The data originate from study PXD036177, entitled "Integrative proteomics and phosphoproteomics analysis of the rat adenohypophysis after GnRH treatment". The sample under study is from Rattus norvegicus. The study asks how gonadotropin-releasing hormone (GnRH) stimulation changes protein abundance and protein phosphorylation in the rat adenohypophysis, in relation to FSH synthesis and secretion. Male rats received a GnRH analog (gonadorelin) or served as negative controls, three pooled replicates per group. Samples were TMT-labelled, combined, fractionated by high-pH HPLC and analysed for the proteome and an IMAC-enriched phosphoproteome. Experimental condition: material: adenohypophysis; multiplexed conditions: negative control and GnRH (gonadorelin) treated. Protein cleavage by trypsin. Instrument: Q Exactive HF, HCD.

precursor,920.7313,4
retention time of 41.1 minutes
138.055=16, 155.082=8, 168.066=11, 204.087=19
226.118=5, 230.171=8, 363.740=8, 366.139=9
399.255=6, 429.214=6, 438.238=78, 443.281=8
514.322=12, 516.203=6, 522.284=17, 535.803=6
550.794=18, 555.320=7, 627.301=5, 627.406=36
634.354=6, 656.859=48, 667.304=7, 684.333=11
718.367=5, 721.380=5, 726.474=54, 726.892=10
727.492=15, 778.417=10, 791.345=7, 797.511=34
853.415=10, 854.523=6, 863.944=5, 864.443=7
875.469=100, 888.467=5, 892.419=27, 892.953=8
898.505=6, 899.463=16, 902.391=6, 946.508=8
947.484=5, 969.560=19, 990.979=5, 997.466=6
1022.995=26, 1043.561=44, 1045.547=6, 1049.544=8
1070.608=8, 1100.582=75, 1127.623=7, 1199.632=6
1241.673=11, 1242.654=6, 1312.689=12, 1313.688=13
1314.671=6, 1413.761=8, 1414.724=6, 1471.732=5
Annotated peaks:
* 155.08 = internal GP
* 226.12 = internal GPA
* 230.17 = whole tag
* 438.24 = y6++
* 443.28 = b2+
* 514.32 = b3+
* 522.28 = y8++
* 550.79 = y9++
* 627.41 = b4+
* 634.35 = y3+
* 726.47 = b5+
* 778.42 = y5+
* 797.51 = b6+
* 854.52 = b7+
* 863.94 = y16++
* 864.44 = y16++ iso1
* 875.47 = y6+
* 946.51 = y7+
* 947.48 = y18-H2O++
* 969.56 = b8+
* 1043.56 = y8+
* 1070.61 = b9+
* 1100.58 = y9+
* 1127.62 = b10+
* 1241.67 = b11+
* 1313.69 = y11+
* 1413.76 = b13+
* 1414.72 = y12+
Likeliest peptide: [TMT6plex]-NVALVAGDTGNATGLGQQGPTGGTNVGPAPGSK[TMT6plex]EE - very strong, 99%
Mods: a TMT 6/10/11-plex tag on the N-terminus and a TMT 6/10/11-plex tag on K33
Monoisotopic mass: 3678.8855 Da
Explained intensity: 62%
Bonds covered: 20 of 34
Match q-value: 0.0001
Species: Rattus norvegicus